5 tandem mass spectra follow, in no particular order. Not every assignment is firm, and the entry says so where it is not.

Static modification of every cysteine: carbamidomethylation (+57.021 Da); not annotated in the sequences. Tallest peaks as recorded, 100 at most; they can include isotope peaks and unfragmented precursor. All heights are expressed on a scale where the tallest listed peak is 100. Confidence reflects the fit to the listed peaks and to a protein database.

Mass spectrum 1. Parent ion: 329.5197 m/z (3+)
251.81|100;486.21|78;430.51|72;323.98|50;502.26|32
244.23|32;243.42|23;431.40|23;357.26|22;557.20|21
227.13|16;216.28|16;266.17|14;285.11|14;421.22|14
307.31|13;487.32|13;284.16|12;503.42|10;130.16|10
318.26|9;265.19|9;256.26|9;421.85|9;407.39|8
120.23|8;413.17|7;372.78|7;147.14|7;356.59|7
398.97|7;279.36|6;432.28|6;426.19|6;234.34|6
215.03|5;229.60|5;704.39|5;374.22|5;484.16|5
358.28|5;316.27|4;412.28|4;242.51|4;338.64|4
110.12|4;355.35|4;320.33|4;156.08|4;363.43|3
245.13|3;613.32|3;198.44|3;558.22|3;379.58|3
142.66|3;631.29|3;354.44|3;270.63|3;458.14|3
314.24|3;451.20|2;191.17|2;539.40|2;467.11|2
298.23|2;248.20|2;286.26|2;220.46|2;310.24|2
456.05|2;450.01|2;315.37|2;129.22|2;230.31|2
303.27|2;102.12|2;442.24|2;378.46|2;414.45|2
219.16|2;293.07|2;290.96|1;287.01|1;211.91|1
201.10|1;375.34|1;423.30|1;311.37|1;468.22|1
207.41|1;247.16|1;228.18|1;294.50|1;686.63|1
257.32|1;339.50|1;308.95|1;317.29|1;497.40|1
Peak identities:
y1-NH3	130.16
y1	147.14
b4^2	227.13
b5^2	307.31
y3-NH3	357.26
y3-NH3 13C	358.28
y3	374.22
y3 13C	375.34
b5	613.32
y5	631.29
Candidate: ELIPCNIK
How sure: 0.30
Close rivals: anything else [0.70]

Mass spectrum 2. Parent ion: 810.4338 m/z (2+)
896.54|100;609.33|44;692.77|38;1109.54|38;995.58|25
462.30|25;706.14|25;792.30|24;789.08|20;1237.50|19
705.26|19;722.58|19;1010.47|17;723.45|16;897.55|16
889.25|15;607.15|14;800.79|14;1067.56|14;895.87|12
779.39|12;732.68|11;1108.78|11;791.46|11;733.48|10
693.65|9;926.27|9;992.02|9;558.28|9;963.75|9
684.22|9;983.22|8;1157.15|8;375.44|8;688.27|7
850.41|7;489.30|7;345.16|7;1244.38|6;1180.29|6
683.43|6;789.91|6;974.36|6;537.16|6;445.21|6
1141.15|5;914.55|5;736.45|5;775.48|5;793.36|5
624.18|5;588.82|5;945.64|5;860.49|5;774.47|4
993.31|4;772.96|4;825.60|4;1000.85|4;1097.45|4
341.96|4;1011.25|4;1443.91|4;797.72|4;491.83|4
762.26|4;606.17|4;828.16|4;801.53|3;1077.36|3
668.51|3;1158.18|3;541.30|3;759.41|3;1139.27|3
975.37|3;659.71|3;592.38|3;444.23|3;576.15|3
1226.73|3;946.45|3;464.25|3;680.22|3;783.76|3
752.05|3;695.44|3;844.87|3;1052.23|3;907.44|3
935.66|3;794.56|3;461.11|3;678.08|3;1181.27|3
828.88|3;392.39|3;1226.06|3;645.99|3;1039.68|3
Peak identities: -
Candidate: no reliable match

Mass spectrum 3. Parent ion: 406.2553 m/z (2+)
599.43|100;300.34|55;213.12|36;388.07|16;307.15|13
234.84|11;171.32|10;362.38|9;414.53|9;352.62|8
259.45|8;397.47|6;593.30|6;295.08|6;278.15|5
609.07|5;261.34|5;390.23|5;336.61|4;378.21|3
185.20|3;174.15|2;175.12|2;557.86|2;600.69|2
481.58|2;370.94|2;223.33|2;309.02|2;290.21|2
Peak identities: -
Candidate: unknown

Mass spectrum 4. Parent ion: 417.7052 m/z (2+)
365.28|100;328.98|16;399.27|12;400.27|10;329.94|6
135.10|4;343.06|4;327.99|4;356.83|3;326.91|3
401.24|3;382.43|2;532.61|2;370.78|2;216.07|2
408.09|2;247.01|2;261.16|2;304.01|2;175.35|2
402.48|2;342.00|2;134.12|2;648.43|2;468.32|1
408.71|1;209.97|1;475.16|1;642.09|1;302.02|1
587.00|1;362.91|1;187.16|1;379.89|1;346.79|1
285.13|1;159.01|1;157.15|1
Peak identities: -
Candidate: no confident match

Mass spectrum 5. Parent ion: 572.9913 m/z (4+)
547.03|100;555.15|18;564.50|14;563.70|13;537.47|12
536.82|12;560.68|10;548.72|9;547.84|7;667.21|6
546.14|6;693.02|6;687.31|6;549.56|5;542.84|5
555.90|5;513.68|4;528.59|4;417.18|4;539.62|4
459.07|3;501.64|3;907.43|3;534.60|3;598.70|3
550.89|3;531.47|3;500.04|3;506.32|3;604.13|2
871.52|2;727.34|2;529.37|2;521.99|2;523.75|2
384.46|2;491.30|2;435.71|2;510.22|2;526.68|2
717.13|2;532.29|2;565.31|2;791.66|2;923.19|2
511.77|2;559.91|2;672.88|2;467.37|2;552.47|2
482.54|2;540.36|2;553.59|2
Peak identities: -
Candidate: unknown

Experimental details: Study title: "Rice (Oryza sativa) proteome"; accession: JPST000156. Sample origin: Oryza sativa. Tryptic digests of cultured rice cell proteins, optionally fractionated by SCX or IEF; nanoLC-MS/MS on an LTQ Orbitrap hybrid ion trap-orbitrap. Enzyme used for proteolysis: trypsin. The instrument used was LTQ Orbitrap. Low-resolution MS/MS; allow 0.5 m/z on fragment masses.